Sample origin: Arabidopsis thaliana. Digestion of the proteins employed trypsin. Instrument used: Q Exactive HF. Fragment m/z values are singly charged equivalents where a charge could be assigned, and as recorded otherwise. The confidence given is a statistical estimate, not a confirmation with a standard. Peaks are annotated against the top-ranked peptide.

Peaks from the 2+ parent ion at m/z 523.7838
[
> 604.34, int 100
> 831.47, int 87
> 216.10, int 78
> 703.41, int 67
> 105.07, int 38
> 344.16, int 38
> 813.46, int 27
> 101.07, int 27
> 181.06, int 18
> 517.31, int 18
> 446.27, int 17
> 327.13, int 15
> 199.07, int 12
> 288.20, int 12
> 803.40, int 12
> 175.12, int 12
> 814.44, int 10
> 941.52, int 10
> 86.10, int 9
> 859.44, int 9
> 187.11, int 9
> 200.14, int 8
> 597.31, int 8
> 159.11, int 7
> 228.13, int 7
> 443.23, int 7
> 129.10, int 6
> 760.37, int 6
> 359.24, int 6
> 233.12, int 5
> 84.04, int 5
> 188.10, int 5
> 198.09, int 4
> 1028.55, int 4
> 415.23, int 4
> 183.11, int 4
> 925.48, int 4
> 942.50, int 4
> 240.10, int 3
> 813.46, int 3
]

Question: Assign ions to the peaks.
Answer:
604.34 y_6
831.47 y_8
216.10 b_2
703.41 y_7
344.16 b_3
813.46 y_8-H2O
101.07 Q immonium
517.31 y_5
446.27 y_4
327.13 b_3-NH3
199.07 b_2-NH3
288.20 y_2
175.12 y_1
814.44 y_8-NH3
941.52 y_9-H2O
86.10 L/I immonium
187.11 internal VS
200.14 internal QV-CO
159.11 internal VS-CO
228.13 internal QV
443.23 b_4
359.24 y_3
84.04 Q-NH3 immonium
188.10 a_2
198.09 b_2-H2O
415.23 a_4
942.50 y_9-NH3

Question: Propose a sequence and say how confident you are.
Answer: SQQVSASALR 99%